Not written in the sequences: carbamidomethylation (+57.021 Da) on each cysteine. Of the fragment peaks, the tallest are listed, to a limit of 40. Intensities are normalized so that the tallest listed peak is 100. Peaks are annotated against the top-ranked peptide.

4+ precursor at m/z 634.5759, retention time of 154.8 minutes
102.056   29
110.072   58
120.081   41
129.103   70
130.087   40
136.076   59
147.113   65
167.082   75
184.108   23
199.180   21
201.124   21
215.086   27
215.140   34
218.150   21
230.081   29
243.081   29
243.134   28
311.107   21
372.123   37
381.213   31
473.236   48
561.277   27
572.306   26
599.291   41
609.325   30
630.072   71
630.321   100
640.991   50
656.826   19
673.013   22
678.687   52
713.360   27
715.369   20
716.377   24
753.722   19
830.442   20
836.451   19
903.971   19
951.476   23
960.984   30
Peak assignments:
* 147.113 = y1 +K
* 218.150 = y2 +A
* 381.213 = y3 +Y
* 609.325 = y5 +VE
* 836.451 = y7 +NI
* 951.476 = y8 +D
* 903.971 = y15²⁺
* 960.984 = y16²⁺ +N
* 640.991 = y16³⁺
* 678.687 = y17³⁺ +L
* 716.377 = y18³⁺ +L
* 129.103 = y1-H2O
* 130.087 = y1-NH3
* 201.124 = y2-NH3
* 243.081 = b2-NH3
* 372.123 = b3-NH3
* 715.369 = b12-H2O²⁺
* 630.072 = parent-H2O⁴⁺
* 630.321 = parent-NH3⁴⁺
* 215.140 = internal-EL-CO
* 243.134 = internal-EL
* 102.056 = imm(E)
* 110.072 = imm(H)
* 120.081 = imm(F)
* 136.076 = imm(Y)
Sequence: QMELLNTNSRFLHDNIVEYAK
Estimated confidence: 0.99
Molecular formula: C111H175N31O35S; Calculated mass: 2534.2588 Da; Intensity explained: 69%; Protein: Ethanolamine-phosphate phospho-lyase (ETNPPL, Q8TBG4)

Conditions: Source species: Homo sapiens. Sample conditions: method: Q Exactive, LC-MS/MS. Protein digestion was performed with trypsin. Fragmentation was carried out by HCD.